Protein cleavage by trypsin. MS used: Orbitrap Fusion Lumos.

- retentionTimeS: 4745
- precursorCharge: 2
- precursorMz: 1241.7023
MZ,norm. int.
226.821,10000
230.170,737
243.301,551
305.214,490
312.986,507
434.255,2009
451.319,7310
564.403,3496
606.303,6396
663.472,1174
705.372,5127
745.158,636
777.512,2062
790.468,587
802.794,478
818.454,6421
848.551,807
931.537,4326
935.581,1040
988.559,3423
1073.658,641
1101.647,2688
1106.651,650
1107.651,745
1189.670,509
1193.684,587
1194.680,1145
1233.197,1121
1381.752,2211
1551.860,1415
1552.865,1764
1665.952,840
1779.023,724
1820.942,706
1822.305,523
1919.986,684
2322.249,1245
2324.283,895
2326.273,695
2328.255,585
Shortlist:
1. [TMTpro]-EGDVLLGISTSGNSANVIK[TMTpro] - 99%
Precursor error: -1.4 ppm | Explained intensity: 71% | Bonds covered: 15 of 18 | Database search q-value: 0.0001 | Neutral mass: 2481.390 Da
Fragment annotation: [(451.319, "y1"), (564.403, "y2"), (663.472, "y3"), (777.512, "y4"), (848.551, "y5"), (935.581, "y6"), (1106.651, "y8"), (1193.684, "y9"), (1381.752, "y11"), (1551.860, "y13"), (434.255, "b1"), (606.303, "b3"), (705.372, "b4"), (818.454, "b5"), (931.537, "b6"), (988.559, "b7"), (1101.647, "b8"), (1233.197, "precursor-17^2"), (305.214, "cleaved tag"), (1107.651, "y8 isotope"), (1552.865, "y13 isotope")]